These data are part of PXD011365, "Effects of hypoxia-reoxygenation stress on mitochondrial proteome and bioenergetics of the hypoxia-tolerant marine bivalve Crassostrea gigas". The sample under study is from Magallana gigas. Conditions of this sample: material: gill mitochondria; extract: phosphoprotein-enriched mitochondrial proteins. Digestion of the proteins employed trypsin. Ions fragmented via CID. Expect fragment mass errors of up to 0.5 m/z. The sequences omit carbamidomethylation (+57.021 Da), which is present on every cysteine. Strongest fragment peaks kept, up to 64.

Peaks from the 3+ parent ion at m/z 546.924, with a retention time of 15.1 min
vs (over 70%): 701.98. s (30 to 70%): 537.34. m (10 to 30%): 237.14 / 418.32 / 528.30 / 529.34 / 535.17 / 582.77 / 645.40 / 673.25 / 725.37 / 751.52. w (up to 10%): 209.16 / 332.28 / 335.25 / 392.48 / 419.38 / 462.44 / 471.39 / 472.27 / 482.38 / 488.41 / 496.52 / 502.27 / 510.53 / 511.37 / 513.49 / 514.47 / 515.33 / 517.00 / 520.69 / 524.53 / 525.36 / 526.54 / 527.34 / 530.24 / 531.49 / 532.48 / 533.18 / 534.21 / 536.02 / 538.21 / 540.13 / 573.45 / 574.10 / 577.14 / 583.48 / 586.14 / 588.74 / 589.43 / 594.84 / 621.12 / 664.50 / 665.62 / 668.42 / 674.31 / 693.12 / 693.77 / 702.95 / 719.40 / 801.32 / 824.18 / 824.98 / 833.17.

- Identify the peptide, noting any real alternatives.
  HVITCGGIQSNHCR
Probability: 99%

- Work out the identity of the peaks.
  a2 209.16; b2 237.14; y10 2+ 594.84; y11 2+ 645.40; b6 668.42; y5 673.25; y5 13C 674.31; y12 2+ 701.98; b7 725.37; y13 2+ 751.52; y6 801.32

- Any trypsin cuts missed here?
  Count: 0.

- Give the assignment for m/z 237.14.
  m/z 237.14 is identified as b2, representing the first 2 residues (HV), charge 1+.